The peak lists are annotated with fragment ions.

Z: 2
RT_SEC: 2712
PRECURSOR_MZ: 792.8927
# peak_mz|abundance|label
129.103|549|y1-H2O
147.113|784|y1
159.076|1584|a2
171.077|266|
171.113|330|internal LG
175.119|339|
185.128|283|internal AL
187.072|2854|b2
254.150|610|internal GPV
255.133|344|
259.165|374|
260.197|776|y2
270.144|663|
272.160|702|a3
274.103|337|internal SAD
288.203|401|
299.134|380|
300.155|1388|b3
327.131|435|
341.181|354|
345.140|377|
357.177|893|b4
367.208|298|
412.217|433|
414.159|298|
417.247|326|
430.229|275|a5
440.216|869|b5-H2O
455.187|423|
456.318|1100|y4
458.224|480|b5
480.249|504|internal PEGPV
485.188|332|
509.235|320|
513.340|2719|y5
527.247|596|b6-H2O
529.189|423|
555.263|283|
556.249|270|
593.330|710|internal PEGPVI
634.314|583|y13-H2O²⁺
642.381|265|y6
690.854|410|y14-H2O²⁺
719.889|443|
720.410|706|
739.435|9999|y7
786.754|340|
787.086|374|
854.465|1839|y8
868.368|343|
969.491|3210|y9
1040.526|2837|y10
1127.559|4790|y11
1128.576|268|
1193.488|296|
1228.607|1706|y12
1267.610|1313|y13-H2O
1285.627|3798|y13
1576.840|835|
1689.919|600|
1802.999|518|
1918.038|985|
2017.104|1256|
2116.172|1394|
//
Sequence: DALGTSADDPEGPVIK [0.99]
Mods: none
Monoisotopic mass: 1583.7679 Da
Mass error: +1.9 ppm
Intensity explained: 76%
Backbone bonds with an ion: 13 of 15
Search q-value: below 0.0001
Species: Sordaria macrospora
Precursor neutral mass: 1583.771 Da

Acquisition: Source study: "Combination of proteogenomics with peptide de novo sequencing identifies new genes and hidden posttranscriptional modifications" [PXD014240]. Taxon: Sordaria macrospora. Conditions of this sample: strain: R19027 (wild type); genotype: wild type; genome: PRJNA391581; material: mycelium; time: 7 days; medium: BMM liquid medium; method: trypsin digestion, pH 8. The enzyme used for digestion was trypsin.